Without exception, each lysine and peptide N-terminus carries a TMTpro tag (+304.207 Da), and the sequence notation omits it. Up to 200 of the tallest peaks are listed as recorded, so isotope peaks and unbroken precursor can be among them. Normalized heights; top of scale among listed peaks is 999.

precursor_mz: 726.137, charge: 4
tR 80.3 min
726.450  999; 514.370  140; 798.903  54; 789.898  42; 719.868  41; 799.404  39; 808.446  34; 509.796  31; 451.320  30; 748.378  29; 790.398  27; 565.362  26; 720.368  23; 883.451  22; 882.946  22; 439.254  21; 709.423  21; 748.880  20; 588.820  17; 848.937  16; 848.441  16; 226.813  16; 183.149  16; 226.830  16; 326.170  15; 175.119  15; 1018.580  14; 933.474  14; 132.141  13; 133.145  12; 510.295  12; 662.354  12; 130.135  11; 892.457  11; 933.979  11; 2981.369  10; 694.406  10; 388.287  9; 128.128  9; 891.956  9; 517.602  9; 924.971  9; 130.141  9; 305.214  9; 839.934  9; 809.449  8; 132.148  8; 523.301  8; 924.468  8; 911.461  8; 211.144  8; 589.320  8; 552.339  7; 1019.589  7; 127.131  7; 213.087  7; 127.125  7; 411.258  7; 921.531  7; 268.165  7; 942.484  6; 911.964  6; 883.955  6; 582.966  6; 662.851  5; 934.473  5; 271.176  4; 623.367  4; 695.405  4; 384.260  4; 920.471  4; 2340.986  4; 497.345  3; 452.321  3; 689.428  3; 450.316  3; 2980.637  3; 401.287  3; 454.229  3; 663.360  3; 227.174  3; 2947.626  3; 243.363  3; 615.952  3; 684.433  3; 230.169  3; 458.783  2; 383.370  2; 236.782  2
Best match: IRDGLGEMFDGTVSTPLGGENK
Confidence in the match: 99%
Lower-ranked matches: -
PTMs: only the fixed ones | Molecular formula: C113[13C]14H207N29[15N]4O41S | Calculated mass: 2900.5199 Da | Intensity explained: 36% | Bonds covered: 16 of 21 | Neutral mass: 2900.519 Da
Annotated peaks: b12^2 at 798.903, b12-18^2 at 789.898, b10^2 at 719.868, b12^2 M+1 at 799.404, y5 at 808.446, y7^2 at 509.796, y1 at 451.320, b11^2 at 748.378, b12-18^2 M+1 at 790.398, y2 at 565.362, b10^2 M+1 at 720.368, b14-18^2 M+1 at 883.451, b14-18^2 at 882.946, b11^2 M+1 at 748.880, b8^2 at 588.820, b13^2 M+1 at 848.937, b13^2 at 848.441, internal-PL-28 at 183.149, y7 at 1018.580, b15-18^2 at 933.474, tag reporter at 132.141, tag reporter at 133.145, y7^2 M+1 at 510.295, b9^2 at 662.354, tag reporter at 130.135, b14^2 M+1 at 892.457, b15-18^2 M+1 at 933.979, y3 at 694.406, tag reporter at 128.128, b14^2 at 891.956, tag reporter at 130.141, whole tag at 305.214, b13-17^2 at 839.934, y5 M+1 at 809.449, tag reporter at 132.148, b7^2 at 523.301, internal-PL at 211.144, b8^2 M+1 at 589.320, y7 M+1 at 1019.589, tag reporter at 127.131, tag reporter at 127.125, y6 at 921.531, internal-PLG at 268.165, b15^2 at 942.484, b14-18^2 M+2 at 883.955, b9^2 M+1 at 662.851, b15-18^2 M+2 at 934.473, y3 M+1 at 695.405, y15-17^2 at 920.471, y1 M+1 at 452.321, b3 at 689.428, internal-PLGGE at 454.229, b6^2 at 458.783

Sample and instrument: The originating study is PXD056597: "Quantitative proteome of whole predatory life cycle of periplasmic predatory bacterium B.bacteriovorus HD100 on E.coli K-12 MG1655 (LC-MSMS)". The sample originates from Bdellovibrio bacteriovorus HD100. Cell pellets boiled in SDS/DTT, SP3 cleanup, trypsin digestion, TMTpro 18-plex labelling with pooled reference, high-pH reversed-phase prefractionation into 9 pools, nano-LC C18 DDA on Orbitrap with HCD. Digestion was done with trypsin. Run on Orbitrap Fusion Lumos.